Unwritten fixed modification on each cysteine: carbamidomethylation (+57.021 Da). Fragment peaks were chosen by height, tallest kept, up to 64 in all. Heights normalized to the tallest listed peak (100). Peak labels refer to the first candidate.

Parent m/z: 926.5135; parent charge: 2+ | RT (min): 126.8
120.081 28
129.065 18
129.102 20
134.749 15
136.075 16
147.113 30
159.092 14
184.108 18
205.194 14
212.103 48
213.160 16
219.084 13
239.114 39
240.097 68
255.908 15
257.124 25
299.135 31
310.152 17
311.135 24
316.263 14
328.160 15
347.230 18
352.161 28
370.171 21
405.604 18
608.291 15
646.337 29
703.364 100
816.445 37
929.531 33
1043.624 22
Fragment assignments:
147.113 → y1
347.230 → y3
646.337 → y6
703.364 → y7
816.445 → y8
929.531 → y9
257.124 → b2
328.160 → b3
129.102 → y1-18
239.114 → b2-18
240.097 → b2-17
310.152 → b3-18
311.135 → b3-17
184.108 → int. PN-28
212.103 → int. PN
299.135 → int. PNS
370.171 → int. APNS
Sequence: QQAPNSAILLIGPSDSIK
ID confidence: 90%
Formula: C81H138N22O27; Calculated monoisotopic mass: 1851.0102 Da; Bond coverage: 8 of 17; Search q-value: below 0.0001; Taxon: Proteus mirabilis; Precursor neutral mass: 1851.012 Da; Order taken from the database: P4-L9, P13-D15, S16-I17

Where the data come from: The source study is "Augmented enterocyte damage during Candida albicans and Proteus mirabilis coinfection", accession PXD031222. The study covers Candida albicans and Proteus mirabilis HI4320. The protease used was trypsin. Run on Q Exactive HF.